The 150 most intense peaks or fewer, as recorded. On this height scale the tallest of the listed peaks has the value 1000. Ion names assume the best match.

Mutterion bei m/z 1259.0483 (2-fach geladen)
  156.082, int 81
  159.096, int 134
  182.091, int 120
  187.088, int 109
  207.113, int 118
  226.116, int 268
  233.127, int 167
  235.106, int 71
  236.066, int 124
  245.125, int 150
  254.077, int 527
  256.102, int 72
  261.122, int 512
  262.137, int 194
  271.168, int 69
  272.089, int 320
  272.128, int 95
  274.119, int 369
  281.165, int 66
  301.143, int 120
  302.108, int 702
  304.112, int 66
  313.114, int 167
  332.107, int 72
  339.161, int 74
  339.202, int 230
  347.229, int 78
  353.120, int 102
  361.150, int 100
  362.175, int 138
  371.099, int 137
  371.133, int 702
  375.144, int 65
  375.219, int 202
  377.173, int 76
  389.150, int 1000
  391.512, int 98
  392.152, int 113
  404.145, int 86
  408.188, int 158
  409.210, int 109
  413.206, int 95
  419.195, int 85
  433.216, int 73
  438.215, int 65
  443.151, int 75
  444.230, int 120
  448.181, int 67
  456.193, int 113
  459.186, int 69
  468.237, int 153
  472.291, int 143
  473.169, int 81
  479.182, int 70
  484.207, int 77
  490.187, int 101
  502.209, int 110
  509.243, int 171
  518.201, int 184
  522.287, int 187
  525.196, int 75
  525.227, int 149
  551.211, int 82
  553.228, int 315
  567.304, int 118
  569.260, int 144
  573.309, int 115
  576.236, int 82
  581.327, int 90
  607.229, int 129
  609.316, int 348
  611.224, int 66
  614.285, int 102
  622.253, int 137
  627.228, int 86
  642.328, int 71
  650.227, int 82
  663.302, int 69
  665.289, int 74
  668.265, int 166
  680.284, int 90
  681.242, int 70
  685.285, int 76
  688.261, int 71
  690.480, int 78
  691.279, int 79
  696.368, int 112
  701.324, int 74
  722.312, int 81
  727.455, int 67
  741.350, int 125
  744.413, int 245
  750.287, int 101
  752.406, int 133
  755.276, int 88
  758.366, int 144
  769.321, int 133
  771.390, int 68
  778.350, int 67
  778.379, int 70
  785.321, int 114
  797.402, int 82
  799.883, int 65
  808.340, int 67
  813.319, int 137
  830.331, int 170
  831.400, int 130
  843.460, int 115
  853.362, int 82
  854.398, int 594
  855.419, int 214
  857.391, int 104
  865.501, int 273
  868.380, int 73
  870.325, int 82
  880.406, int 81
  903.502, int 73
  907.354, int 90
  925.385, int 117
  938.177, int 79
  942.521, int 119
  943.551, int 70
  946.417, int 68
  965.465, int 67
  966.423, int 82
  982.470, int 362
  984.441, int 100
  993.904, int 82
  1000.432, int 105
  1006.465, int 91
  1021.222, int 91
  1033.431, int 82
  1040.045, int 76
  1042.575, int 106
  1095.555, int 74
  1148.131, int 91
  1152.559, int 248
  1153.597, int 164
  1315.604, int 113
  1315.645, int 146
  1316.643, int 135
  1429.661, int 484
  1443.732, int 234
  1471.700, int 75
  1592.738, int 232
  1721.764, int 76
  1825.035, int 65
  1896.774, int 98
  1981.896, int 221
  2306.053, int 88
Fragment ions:
mz,ion
262.137,y2 +DK
375.219,y3 +L
522.287,y4 +F
609.316,y5 +S
854.398,y8 +GGM
982.470,y9 +Q
1095.555,y10 +L
1152.559,y11 +G
1315.645,y12 +Y
1429.661,y13 +N
1592.738,y14 +Y
1721.764,y15 +E
1981.896,y17 +PY
302.108,b2 +DW
389.150,b3 +S
925.385,b7
371.133,b3-H2O
518.201,b4-H2O
907.354,b7-H2O
274.119,a2
361.150,a3
408.188,int(FPY)
830.331,int(PYEYNY)
1316.643,y12 iso1
Putative peptide: DWSFPYEYNYGLQGGMSFLDK 0.99
Mass error: -6.9 ppm

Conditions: The sample was taken from Rattus norvegicus. Sample conditions: strain: Sprague-Dawley; material: liver tissue. Proteins were digested with trypsin. Acquired on impact II.